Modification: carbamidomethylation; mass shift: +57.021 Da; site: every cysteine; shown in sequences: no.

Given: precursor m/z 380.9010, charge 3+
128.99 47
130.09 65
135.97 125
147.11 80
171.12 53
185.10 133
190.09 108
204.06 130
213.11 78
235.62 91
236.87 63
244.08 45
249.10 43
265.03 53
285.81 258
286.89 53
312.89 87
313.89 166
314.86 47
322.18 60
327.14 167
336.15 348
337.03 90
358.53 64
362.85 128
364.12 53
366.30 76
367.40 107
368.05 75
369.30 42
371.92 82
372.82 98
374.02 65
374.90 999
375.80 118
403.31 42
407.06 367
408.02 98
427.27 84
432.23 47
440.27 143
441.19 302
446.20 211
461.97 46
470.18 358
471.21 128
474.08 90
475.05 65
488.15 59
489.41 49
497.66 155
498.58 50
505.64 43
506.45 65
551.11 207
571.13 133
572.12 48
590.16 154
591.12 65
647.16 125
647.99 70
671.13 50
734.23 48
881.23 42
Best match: RIHYTPLLK (firm)
Modified residues: none | Molecular formula: C54H89N15O12 | Calculated mass: 1139.6815 Da | Precursor error: -0.3 ppm | Share of listed intensity explained: 54% | Measured neutral mass: 1139.681 Da | Residues whose order the peaks leave open: R1-H3, P6-L7
Peak labels:
135.97 → immonium Y
147.11 → y1
204.06 → b3²⁺
235.62 → y4²⁺
285.81 → b4²⁺ or y5²⁺
327.14 → b5-H2O²⁺
336.15 → b5²⁺
367.40 → y6²⁺
374.90 → precursor-H2O³⁺
407.06 → b3
408.02 → b3 isotope
427.27 → y7-H2O²⁺
441.19 → b7²⁺
470.18 → y4
471.21 → y4 isotope
497.66 → b8²⁺
571.13 → y5
572.12 → y5 isotope
671.13 → b5
734.23 → y6
881.23 → b7

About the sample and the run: Untargeted LC-MS runs of samples labelled Opuntia (prickly pear cactus), in two groups coded E and EndoR that were acquired on different occasions. Cleaved with trypsin. Fragmentation was carried out by CID. Fragment masses are of low resolution, good to about 0.5 m/z.